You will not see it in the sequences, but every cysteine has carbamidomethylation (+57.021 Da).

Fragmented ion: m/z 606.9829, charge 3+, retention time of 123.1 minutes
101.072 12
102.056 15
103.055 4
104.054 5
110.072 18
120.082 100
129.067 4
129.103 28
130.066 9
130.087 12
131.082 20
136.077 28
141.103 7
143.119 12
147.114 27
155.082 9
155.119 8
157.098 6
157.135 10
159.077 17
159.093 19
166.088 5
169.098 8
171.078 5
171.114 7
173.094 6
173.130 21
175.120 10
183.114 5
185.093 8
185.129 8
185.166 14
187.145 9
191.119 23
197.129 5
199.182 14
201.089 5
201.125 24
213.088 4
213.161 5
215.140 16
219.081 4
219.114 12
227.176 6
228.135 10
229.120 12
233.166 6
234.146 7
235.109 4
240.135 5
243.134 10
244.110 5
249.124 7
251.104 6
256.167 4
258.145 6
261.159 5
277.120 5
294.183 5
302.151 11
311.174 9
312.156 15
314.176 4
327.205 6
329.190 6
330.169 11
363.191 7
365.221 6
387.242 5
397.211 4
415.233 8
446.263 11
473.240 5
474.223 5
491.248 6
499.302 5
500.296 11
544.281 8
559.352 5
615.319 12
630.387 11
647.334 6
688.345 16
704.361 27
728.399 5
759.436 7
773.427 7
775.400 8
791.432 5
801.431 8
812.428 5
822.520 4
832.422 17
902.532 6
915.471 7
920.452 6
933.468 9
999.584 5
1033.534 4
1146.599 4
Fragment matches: 101.072 is imm(Q), 102.056 is imm(E), 120.082 is imm(F), 129.103 is y1-H2O, 130.087 is y1-NH3, 131.082 is a2, 147.114 is y1, 159.077 is b2, 173.094 is y3-H2O^2, 228.135 is a3, 302.151 is PGF internal, 363.191 is y3, 415.233 is PGFL internal, 473.240 is y4-H2O, 474.223 is y4-NH3, 491.248 is y4, 544.281 is PGFLE internal, 615.319 is PGFLEA internal, 647.334 is y6, 704.361 is y7, 775.400 is y8, 832.422 is y9, 933.468 is y10
Best candidate: SAPGFLEALTGAGGVQTDK - 99%
PTMs: none | Theoretical neutral mass: 1817.9159 Da | Cleavages seen: 9 of 18 | Protein: Pho88p (PHO88, A0A1D8PTX9) | Residues: 156-174 | Observed mass: 1817.927 Da | Residues the ladder does not order: S1-A2, P3-L9, G14-V15, T17-D18
Probable co-eluting peptide: RPFTEGLNFEAIGLEK, charge 3, m/z 607.66; its peaks: 446.263 is y4, 559.352 is y5, 630.387 is y6, 688.345 is b6, 801.431 is b7, 915.471 is b8

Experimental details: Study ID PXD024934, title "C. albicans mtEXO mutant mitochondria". Sample origin: Candida albicans. Recorded for this sample: material: isolated mitochondria; extract: FASP trypsin digest. Protein cleavage by trypsin. Instrument: LTQ Orbitrap Elite; fragmentation: HCD.